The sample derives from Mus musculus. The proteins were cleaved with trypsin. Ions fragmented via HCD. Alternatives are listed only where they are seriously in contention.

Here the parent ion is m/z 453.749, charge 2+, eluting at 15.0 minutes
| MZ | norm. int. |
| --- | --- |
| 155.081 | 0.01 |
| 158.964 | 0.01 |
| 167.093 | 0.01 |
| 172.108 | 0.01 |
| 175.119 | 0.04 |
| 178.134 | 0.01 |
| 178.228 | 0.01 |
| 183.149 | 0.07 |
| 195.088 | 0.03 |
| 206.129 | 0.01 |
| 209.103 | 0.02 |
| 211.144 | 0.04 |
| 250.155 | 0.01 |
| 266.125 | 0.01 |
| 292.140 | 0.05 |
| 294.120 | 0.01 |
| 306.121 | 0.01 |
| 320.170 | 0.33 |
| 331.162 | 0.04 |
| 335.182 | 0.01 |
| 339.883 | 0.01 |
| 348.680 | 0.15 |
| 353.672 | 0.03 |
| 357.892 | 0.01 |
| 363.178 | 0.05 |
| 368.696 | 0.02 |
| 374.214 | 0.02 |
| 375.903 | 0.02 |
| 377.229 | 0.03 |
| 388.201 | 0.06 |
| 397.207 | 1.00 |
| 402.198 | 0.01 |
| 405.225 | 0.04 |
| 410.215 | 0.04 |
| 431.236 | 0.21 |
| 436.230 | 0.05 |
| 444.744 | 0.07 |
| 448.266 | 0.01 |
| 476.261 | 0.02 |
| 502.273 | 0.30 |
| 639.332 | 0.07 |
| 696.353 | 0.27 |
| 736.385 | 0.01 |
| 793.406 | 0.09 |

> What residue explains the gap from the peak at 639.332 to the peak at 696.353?
It works out to 57.021, which fits glycine (G) (residue mass 57.021).

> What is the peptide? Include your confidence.
  LPGHAGGAAR: high, 99%

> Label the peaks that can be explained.
int(PG) (155.081), int(GH-CO) (167.093), y1 (175.119), a2 (183.149), int(GH) (195.088), int(HA) (209.103), b2 (211.144), b3-H2O (250.155), int(GHA) (266.125), int(PGH) (292.140), y7^2 (320.170), y8^2 (348.680), int(PGHA) (363.178), y4 (374.214), a4 (377.229), y9^2 (397.207), b4 (405.225), y5 (431.236), prec-H2O^2 (444.744), a5 (448.266), b5 (476.261), y6 (502.273), y7 (639.332), y8 (696.353), y9 (793.406)

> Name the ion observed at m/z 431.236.
m/z 431.236: y5, the last 5 residues (GGAAR), charge 1+.

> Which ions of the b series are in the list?
b2, b4 and b5.

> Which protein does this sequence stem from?
Tumor suppressor ARF (Cdkn2a, Q64364), residues 103 to 112.